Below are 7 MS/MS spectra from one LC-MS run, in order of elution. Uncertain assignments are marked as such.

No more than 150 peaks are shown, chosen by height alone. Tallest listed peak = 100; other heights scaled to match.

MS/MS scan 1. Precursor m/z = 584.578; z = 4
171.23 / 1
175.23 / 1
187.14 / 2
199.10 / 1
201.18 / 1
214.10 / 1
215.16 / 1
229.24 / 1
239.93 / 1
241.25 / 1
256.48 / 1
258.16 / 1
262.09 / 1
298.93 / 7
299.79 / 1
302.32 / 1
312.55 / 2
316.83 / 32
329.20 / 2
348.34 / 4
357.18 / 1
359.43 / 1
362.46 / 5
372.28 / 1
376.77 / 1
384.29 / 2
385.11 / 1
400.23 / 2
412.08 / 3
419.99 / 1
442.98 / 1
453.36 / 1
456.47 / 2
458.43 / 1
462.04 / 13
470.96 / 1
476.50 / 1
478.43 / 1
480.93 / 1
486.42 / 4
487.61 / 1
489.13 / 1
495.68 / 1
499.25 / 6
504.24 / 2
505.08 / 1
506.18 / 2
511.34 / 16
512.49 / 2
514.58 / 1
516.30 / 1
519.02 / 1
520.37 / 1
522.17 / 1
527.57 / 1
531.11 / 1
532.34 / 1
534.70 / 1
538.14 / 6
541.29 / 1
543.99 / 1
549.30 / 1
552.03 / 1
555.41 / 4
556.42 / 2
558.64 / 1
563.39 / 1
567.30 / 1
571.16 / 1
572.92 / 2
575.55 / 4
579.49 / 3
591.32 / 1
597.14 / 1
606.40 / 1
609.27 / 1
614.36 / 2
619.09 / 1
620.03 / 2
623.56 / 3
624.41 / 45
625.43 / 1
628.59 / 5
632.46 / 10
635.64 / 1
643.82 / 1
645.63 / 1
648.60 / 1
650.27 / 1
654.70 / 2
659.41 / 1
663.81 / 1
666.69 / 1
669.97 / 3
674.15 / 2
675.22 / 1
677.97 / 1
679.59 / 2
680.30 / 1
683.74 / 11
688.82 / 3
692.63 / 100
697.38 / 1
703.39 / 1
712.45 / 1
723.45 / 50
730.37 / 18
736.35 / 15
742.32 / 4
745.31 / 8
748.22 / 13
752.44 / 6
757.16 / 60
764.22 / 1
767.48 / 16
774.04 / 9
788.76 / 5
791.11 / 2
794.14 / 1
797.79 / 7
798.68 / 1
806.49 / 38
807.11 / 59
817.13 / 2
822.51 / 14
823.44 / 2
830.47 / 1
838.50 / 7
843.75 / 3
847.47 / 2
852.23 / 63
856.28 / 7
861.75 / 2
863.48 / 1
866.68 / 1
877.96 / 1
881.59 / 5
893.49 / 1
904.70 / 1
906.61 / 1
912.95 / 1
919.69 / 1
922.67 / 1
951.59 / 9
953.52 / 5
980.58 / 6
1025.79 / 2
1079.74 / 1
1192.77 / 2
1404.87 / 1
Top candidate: AARPDLVVEPLRGNVDTRVEK picked at isotope +1, almost certain
Calculated monoisotopic mass: 2333.2815 Da | Explained intensity: 65% | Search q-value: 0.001
Assigned peaks: 632.46 y5 | 316.83 y5 2+ | 692.63 y12 2+ | 462.04 y12 3+ | 757.16 y13 2+ | 806.49 y14 2+ | 856.28 y15 2+ | 511.34 b5 | 624.41 b6 | 723.45 b7 | 362.46 b7 2+ | 822.51 b8 | 951.59 b9 | 745.31 b14 2+ | 852.23 b16 2+ | 980.58 b18 2+ | 683.74 y12-H2O 2+ | 748.22 y13-H2O 2+ | 730.37 b20 3+ or y6-NH3 | 736.35 b14-H2O 2+ or b14-NH3 2+ | 512.49 b5 isotope | 625.43 b6 isotope | 823.44 b8 isotope

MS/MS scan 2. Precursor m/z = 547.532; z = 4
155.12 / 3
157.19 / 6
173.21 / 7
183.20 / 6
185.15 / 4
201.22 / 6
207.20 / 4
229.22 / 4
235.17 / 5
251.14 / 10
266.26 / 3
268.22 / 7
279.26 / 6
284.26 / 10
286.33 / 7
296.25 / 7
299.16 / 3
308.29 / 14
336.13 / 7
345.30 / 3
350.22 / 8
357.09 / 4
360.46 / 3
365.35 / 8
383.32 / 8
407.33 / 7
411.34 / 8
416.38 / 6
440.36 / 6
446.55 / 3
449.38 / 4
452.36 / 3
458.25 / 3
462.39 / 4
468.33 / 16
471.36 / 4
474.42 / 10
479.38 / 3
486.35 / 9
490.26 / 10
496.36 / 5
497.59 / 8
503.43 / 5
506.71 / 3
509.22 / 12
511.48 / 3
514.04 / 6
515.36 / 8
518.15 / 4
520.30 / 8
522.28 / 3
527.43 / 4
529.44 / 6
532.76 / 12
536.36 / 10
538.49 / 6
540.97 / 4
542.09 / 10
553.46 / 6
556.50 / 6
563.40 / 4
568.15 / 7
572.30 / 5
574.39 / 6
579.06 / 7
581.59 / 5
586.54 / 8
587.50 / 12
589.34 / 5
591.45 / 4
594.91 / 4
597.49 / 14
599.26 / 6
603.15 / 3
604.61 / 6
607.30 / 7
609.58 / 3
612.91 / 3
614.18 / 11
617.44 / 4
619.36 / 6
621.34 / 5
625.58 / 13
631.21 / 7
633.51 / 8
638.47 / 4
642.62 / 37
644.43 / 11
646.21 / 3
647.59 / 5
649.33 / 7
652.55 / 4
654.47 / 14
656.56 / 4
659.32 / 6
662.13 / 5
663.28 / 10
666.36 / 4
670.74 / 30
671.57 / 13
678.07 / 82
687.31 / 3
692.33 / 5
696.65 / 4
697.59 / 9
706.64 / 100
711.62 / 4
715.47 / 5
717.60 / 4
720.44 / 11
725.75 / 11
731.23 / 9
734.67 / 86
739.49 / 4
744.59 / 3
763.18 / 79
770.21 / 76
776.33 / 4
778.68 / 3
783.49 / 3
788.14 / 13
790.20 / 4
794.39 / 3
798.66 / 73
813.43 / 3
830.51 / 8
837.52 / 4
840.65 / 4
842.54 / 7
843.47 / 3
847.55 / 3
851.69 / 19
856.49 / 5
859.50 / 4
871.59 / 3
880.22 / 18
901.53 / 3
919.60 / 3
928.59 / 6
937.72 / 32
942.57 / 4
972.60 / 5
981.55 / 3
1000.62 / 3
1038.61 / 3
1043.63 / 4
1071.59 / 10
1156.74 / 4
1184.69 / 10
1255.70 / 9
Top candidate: none found

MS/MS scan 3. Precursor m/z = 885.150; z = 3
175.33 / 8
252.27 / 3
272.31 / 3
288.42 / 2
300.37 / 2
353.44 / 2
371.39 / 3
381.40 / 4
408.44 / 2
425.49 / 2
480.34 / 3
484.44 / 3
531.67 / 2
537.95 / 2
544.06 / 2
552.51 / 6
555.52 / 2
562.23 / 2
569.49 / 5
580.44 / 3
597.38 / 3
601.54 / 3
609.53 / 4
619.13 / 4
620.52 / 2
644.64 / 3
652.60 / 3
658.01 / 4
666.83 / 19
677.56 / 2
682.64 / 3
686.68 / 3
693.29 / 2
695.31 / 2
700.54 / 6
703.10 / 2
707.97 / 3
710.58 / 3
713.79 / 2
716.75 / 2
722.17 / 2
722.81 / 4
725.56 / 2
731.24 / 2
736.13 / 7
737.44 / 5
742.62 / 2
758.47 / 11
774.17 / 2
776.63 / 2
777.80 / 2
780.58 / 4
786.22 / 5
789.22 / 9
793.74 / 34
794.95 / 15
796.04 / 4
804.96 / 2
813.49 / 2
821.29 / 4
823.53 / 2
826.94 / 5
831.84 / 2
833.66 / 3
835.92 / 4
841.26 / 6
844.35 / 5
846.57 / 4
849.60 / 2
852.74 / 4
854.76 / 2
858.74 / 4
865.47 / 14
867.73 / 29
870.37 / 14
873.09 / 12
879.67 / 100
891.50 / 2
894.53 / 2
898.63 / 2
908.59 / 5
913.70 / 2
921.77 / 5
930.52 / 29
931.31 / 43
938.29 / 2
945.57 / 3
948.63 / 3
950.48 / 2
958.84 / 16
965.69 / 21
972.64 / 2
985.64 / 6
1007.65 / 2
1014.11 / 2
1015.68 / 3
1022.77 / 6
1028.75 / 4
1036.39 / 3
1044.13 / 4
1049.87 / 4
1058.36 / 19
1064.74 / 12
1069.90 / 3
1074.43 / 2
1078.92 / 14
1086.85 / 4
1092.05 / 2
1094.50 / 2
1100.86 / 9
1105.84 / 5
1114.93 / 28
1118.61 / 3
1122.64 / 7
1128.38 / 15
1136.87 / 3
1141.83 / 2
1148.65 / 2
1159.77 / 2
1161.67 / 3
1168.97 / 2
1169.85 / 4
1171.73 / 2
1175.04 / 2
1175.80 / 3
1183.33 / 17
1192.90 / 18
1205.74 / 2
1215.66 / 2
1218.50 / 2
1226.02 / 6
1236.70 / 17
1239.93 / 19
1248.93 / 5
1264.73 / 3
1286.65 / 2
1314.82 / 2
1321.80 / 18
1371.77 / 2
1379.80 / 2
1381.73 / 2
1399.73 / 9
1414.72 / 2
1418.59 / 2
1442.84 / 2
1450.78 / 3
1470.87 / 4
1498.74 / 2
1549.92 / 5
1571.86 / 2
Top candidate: GGHEVTRPIRVEGAEVGDAIAIHIR picked at isotope +1, almost certain
Calculated monoisotopic mass: 2651.4256 Da | Explained intensity: 34% | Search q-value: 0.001
Assigned peaks: 175.33 y1 | 425.49 y3 | 609.53 y5 | 793.74 y7 | 908.59 y8 | 965.69 y9 | 1064.74 y10 | 1264.73 y12 | 1321.80 y13 | 1450.78 y14 | 1549.92 y15 | 958.84 y18 2+ | 1136.87 y21 2+ | 758.47 y21 3+ | 252.27 b3 | 381.40 b4 | 480.34 b5 | 737.44 b7 | 666.83 b12 2+ | 873.09 b17 2+ | 1022.77 b20 2+ | 1058.36 b21 2+ | 1114.93 b22 2+ | 1183.33 b23 2+ | 789.22 b23 3+ | 1239.93 b24 2+ | 1175.80 y11-H2O | 930.52 b18 2+ or b9-NH3

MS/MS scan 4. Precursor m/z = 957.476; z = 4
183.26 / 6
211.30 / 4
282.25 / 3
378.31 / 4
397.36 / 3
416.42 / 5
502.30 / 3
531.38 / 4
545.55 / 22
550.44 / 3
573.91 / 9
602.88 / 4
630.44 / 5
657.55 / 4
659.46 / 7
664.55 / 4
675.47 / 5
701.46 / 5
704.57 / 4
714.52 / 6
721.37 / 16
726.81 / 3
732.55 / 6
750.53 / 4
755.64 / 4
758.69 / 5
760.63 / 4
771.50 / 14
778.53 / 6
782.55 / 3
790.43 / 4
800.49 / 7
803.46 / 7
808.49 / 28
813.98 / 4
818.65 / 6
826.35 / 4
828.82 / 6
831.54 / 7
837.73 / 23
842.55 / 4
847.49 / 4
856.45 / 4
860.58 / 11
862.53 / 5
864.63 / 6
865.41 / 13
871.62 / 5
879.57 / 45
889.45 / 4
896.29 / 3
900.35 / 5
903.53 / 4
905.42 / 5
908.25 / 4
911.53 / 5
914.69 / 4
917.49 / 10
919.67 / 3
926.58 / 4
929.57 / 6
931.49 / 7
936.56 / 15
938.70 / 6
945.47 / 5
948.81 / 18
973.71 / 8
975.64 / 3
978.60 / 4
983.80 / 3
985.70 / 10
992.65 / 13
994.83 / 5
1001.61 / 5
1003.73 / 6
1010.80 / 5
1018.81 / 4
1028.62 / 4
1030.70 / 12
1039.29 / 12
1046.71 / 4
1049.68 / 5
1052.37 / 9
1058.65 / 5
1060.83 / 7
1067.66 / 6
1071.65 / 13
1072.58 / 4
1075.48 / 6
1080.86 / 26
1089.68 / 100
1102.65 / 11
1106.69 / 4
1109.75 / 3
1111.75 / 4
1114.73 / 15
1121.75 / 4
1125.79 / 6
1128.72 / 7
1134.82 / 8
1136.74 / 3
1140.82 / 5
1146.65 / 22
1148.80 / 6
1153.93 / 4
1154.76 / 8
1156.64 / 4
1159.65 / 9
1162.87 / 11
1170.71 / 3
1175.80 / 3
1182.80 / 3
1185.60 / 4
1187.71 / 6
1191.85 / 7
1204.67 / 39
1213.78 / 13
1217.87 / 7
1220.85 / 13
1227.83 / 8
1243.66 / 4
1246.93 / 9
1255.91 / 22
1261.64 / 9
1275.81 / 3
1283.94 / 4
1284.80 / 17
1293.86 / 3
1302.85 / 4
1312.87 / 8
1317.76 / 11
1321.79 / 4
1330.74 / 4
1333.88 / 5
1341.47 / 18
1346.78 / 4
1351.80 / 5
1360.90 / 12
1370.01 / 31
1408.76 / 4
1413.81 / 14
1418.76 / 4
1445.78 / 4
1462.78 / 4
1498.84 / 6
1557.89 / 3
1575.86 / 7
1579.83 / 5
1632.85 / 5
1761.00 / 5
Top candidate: AKTSTSVQGLEGSD(+57.02)TLKGTSATFNALDPIASGNTASGSK, less likely; alternatively AK(+57.02)TSTSVQGLEGSDTLKGTSATFNALDPIASGNTASGSK, less likely
The peaks do not settle the modification site.
Assigned peaks for the first candidate: 378.31 y4 | 550.44 y6 | 721.37 y8 | 808.49 y9 | 879.57 y10 | 992.65 y11 | 1089.68 y12 | 545.55 y12 2+ | 1204.67 y13 | 1317.76 y14 | 911.53 y19 2+ | 675.47 b7 | 803.46 b8 | 860.58 b9 | 973.71 b10 | 1102.65 b11 | 1159.65 b12 | 1761.00 b17 | 1039.29 b21 2+ | 1255.91 b25 2+ | 837.73 b25 3+ | 1370.01 b27 2+ | 1227.83 b38 3+ | 790.43 y9-H2O | 862.53 y10-NH3 | 1071.65 y12-H2O | 183.26 b2-NH3 | 842.55 b9-H2O | 1080.86 b22-H2O 2+ | 1360.90 b27-H2O 2+

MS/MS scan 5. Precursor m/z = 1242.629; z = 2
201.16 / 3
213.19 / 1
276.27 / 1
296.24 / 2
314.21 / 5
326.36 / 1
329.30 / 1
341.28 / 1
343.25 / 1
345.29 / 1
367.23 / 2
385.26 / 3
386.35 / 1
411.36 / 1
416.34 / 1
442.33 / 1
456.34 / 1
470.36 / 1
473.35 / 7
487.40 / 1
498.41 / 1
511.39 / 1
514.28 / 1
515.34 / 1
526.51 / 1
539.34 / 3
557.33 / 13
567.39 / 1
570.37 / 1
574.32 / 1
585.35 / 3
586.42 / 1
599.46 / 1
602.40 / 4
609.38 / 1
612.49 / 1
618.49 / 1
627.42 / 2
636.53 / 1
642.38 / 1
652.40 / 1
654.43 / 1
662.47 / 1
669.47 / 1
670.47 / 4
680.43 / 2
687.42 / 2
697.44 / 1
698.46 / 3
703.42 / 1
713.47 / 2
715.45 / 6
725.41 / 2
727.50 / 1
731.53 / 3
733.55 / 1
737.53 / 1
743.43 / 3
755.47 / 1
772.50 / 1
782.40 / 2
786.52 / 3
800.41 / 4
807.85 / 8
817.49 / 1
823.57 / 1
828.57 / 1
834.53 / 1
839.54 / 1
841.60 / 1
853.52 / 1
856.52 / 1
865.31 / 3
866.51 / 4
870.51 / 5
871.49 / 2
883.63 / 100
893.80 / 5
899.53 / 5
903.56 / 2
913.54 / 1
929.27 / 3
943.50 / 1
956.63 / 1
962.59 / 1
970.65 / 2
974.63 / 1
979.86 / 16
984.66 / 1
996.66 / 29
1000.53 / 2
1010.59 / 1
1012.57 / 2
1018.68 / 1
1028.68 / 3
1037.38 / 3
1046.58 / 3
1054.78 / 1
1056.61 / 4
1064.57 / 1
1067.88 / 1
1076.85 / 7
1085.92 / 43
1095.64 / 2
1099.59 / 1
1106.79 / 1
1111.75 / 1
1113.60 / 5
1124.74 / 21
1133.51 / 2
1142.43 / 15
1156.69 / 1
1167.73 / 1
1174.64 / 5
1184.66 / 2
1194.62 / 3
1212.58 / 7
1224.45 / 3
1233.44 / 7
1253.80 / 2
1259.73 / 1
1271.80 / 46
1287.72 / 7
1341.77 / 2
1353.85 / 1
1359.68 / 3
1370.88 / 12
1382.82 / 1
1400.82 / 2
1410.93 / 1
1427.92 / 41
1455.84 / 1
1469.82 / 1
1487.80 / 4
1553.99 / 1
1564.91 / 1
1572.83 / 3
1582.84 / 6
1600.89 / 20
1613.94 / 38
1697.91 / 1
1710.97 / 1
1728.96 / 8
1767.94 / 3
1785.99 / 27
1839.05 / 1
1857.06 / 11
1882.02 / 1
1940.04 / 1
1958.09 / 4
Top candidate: AELPDTAGDWGVFKIPALESGGPR picked at isotope +1, almost certain
Calculated monoisotopic mass: 2482.2492 Da | Explained intensity: 76% | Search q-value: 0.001
Assigned peaks: 473.35 y5 | 602.40 y6 | 715.45 y7 | 786.52 y8 | 883.63 y9 | 996.66 y10 | 1124.74 y11 | 1271.80 y12 | 1370.88 y13 | 1427.92 y14 | 1613.94 y15 | 807.85 y15 2+ | 1728.96 y16 | 1785.99 y17 | 893.80 y17 2+ | 1857.06 y18 | 929.27 y18 2+ | 1958.09 y19 | 979.86 y19 2+ | 1085.92 y21 2+ | 1142.43 y22 2+ | 201.16 b2 | 314.21 b3 | 870.51 b9 | 1056.61 b10 | 1113.60 b11 | 1212.58 b12 | 1359.68 b13 | 1487.80 b14 | 1600.89 b15 | 585.35 y6-NH3 | 866.51 y9-NH3 | 1767.94 y17-H2O | 1194.62 b12-H2O | 1582.84 b15-H2O | 670.47 a7 | 1572.83 a15 | 1233.44 precursor-H2O 2+ | 586.42 y6-NH3 isotope | 871.49 b9 isotope

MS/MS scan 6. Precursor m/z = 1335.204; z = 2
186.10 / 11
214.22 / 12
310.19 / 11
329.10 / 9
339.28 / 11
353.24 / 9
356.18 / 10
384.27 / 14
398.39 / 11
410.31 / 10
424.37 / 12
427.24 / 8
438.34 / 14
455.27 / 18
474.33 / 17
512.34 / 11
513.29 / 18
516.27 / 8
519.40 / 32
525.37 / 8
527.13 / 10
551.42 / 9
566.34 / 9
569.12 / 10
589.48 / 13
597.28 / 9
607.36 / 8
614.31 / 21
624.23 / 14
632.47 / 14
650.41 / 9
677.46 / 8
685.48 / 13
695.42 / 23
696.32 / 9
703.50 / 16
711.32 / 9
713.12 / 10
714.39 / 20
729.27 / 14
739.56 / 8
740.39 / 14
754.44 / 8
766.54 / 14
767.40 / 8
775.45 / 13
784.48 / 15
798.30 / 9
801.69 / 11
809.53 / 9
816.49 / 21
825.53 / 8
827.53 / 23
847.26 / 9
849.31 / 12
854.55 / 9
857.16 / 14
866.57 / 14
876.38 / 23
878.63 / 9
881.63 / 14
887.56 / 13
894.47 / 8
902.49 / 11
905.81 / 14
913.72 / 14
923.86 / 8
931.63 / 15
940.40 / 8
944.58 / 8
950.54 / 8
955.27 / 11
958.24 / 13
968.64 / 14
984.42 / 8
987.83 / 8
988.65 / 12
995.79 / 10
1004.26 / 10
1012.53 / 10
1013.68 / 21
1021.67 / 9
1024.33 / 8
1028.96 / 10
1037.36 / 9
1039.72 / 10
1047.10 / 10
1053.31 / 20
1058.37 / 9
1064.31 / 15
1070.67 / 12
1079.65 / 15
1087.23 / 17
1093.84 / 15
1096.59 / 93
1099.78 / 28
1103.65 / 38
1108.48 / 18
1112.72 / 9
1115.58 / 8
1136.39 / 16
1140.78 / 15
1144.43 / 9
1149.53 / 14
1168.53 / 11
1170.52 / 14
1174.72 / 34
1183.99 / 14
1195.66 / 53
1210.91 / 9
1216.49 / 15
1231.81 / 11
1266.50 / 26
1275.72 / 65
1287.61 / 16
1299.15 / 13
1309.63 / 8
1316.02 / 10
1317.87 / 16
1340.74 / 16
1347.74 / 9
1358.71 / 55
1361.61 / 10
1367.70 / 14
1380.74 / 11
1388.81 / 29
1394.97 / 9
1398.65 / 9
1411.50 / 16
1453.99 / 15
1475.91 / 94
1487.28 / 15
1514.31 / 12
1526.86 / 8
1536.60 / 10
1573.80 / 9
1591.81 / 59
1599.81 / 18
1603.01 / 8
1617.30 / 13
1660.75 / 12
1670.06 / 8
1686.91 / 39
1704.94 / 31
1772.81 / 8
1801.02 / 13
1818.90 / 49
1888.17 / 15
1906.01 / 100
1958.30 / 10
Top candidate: NVLGAPIVSDLDSLTAD(+57.02)DLAIGTVSR, about even; alternatively NVLGAPIVSDLDSLTADD(+57.02)LAIGTVSR, less likely
The peaks do not settle the modification site.
Assigned peaks for the first candidate: 519.40 y5 | 632.47 y6 | 703.50 y7 | 816.49 y8 | 931.63 y9 | 1103.65 y10 | 1174.72 y11 | 1275.72 y12 | 1388.81 y13 | 1475.91 y14 | 1818.90 y17 | 1906.01 y18 | 214.22 b2 | 384.27 b4 | 455.27 b5 | 1079.65 b11 | 685.48 y7-H2O | 1573.80 y15-NH3 | 1686.91 y16-NH3 | 944.58 y18-H2O 2+ | 310.19 b3-NH3 | 438.34 b5-NH3 | 186.10 a2 | 427.24 a5

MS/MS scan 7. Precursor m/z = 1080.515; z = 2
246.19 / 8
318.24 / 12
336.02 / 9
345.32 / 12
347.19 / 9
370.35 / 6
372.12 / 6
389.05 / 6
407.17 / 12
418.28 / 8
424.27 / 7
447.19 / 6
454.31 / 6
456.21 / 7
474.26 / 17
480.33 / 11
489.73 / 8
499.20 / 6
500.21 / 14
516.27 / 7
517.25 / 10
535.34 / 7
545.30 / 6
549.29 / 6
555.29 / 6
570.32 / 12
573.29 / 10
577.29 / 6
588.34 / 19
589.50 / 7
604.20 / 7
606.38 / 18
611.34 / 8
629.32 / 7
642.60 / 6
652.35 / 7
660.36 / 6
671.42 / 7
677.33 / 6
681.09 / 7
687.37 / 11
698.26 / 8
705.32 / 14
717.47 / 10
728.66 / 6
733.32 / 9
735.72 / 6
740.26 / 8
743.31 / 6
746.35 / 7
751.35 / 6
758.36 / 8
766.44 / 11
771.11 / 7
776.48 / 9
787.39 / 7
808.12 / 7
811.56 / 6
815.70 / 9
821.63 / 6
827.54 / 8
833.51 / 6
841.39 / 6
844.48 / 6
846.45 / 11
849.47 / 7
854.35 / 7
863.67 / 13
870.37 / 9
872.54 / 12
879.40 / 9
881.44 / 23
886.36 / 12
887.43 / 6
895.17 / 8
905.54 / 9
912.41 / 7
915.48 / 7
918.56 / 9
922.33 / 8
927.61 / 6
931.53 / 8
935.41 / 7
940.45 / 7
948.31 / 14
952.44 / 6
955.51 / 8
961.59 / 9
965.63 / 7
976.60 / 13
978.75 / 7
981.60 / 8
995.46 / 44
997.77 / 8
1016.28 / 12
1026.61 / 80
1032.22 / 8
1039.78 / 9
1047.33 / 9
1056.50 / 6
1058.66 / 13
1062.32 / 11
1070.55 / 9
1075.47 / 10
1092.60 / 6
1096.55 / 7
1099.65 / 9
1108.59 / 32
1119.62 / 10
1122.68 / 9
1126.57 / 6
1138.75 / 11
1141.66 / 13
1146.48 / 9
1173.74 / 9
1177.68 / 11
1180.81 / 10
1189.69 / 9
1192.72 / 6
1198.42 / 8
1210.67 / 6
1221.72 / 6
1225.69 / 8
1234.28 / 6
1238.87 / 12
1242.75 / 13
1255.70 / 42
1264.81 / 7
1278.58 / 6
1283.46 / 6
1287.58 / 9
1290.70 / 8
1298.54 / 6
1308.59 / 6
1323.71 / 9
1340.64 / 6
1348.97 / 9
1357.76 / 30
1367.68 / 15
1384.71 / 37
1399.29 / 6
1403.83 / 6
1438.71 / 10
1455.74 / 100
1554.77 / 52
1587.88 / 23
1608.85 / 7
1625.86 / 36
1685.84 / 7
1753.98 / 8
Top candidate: STFAQAVAEFLNDND(+57.02)YAVK, more likely than not; alternatively STFAQAVAEFLND(+57.02)NDYAVK, less likely
The peaks do not settle the modification site.
Assigned peaks for the first candidate: 246.19 y2 | 480.33 y4 | 652.35 y5 | 766.44 y6 | 881.44 y7 | 995.46 y8 | 1108.59 y9 | 1255.70 y10 | 1384.71 y11 | 1455.74 y12 | 1554.77 y13 | 1625.86 y14 | 1753.98 y15 | 407.17 b4 | 535.34 b5 | 606.38 b6 | 705.32 b7 | 776.48 b8 | 905.54 b9 | 1367.68 y11-NH3 | 1438.71 y12-NH3 | 1608.85 y14-NH3 | 318.24 b3-H2O | 517.25 b5-H2O | 588.34 b6-H2O | 687.37 b7-H2O | 758.36 b8-H2O | 677.33 a7 | 589.50 b6-H2O isotope

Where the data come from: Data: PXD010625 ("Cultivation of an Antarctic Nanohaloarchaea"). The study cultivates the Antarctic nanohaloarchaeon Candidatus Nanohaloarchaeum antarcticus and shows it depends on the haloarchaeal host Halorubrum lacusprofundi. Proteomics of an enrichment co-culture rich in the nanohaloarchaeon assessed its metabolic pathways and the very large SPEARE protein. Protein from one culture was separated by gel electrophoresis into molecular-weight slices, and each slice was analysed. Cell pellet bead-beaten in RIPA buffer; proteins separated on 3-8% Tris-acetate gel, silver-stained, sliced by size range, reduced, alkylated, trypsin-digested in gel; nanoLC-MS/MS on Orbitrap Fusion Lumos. Recorded for this sample: run type: fraction series; organism: Candidatus Nanohaloarchaeum antarcticus with Halorubrum lacusprofundi (enrichment co-culture); material: cells (whole cell protein extract); extract: SDS-PAGE gel slice, in-gel trypsin digest; fraction: gel slice 52-95 kDa. Cleaved with trypsin. MS used: Orbitrap Fusion Lumos. Fragment masses are of low resolution, good to about 0.5 m/z.